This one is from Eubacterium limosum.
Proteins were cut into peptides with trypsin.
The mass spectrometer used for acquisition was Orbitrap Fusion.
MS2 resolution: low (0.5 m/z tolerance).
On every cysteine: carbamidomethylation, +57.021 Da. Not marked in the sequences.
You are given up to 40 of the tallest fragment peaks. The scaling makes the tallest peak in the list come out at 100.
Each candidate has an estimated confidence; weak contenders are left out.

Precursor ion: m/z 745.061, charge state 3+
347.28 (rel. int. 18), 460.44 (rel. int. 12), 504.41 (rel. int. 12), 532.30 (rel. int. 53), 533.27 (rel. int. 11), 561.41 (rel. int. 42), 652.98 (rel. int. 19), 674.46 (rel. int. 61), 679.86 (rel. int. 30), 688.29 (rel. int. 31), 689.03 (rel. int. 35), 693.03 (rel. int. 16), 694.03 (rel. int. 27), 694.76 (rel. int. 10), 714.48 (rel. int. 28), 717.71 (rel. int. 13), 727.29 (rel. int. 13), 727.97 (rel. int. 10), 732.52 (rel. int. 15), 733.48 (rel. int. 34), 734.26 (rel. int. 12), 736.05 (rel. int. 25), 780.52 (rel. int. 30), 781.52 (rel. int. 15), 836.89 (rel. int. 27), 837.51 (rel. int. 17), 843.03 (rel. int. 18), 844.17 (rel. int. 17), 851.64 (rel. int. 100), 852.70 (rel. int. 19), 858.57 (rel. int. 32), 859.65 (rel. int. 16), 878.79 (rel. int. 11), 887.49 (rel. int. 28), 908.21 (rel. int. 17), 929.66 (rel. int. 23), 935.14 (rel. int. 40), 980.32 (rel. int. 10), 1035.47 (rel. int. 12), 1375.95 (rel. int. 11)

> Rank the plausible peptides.
GVDFISINTDNQALALTLAEK (prob. 99%)

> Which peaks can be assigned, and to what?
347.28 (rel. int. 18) [y3], 460.44 (rel. int. 12) [y4], 504.41 (rel. int. 12) [none], 532.30 (rel. int. 53) [b5], 533.27 (rel. int. 11) [b5 isotope], 561.41 (rel. int. 42) [y5], 652.98 (rel. int. 19) [b12++], 674.46 (rel. int. 61) [y6], 679.86 (rel. int. 30) [none], 688.29 (rel. int. 31) [b13++], 689.03 (rel. int. 35) [none], 693.03 (rel. int. 16) [none], 694.03 (rel. int. 27) [none], 694.76 (rel. int. 10) [y13++], 714.48 (rel. int. 28) [b7-H2O], 717.71 (rel. int. 13) [none], 727.29 (rel. int. 13) [none], 727.97 (rel. int. 10) [none], 732.52 (rel. int. 15) [b7], 733.48 (rel. int. 34) [none], 734.26 (rel. int. 12) [none], 736.05 (rel. int. 25) [b14-H2O++], 780.52 (rel. int. 30) [b15++], 781.52 (rel. int. 15) [none], 836.89 (rel. int. 27) [b16++], 837.51 (rel. int. 17) [none], 843.03 (rel. int. 18) [none], 844.17 (rel. int. 17) [none], 851.64 (rel. int. 100) [y16++], 852.70 (rel. int. 19) [none], 858.57 (rel. int. 32) [y8], 859.65 (rel. int. 16) [y8 isotope], 878.79 (rel. int. 11) [b17-H2O++], 887.49 (rel. int. 28) [b17++], 908.21 (rel. int. 17) [y17++], 929.66 (rel. int. 23) [y9], 935.14 (rel. int. 40) [b18-H2O++], 980.32 (rel. int. 10) [none], 1035.47 (rel. int. 12) [none], 1375.95 (rel. int. 11) [none]